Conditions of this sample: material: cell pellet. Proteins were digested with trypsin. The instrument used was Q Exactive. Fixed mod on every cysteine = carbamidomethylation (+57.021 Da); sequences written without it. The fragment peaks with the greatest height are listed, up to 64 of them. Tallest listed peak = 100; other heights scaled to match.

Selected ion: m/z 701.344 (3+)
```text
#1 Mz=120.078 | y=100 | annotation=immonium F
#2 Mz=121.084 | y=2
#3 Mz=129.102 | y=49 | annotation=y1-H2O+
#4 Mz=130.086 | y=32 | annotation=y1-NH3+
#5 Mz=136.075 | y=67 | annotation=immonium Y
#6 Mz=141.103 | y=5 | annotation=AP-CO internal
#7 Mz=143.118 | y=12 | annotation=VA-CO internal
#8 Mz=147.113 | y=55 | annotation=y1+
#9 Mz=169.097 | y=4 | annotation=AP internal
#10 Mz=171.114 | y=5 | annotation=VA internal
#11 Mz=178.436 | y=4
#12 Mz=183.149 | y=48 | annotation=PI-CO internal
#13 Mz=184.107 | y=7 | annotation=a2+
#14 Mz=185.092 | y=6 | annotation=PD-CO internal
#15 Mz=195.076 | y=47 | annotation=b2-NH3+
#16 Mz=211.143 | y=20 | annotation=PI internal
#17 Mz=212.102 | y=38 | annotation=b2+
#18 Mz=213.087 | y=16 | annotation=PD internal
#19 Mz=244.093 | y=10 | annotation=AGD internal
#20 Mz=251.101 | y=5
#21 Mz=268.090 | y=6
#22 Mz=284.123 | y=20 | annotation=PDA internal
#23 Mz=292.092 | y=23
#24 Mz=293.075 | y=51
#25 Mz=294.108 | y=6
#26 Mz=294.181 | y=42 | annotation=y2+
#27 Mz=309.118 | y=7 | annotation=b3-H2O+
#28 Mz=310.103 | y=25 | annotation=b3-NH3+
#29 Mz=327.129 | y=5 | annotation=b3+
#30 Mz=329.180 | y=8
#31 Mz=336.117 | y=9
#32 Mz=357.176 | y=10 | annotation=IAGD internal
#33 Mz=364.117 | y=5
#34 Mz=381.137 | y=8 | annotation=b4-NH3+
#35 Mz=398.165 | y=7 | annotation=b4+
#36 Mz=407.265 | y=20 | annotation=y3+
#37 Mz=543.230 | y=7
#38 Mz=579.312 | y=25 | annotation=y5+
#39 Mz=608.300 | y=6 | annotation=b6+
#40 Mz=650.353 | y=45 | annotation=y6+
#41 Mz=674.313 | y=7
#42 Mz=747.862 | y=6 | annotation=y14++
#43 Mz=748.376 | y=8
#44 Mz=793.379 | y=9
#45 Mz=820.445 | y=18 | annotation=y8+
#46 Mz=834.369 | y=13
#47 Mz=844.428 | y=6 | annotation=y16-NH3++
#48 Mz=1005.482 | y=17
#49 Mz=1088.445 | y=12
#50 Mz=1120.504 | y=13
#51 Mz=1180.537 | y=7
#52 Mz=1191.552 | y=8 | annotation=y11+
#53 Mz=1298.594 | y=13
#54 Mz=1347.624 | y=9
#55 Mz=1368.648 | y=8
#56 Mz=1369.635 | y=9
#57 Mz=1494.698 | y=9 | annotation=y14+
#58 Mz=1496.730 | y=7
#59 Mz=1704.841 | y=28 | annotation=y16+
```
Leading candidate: NPDAPIFGVADYGIAGDLFK with a sodium ion in place of a proton (+21.982 Da) (unlocalised) 90%
Source protein: Electron transfer flavoprotein subunit alpha (HMPREF9195_00090, A0AA87NNY1)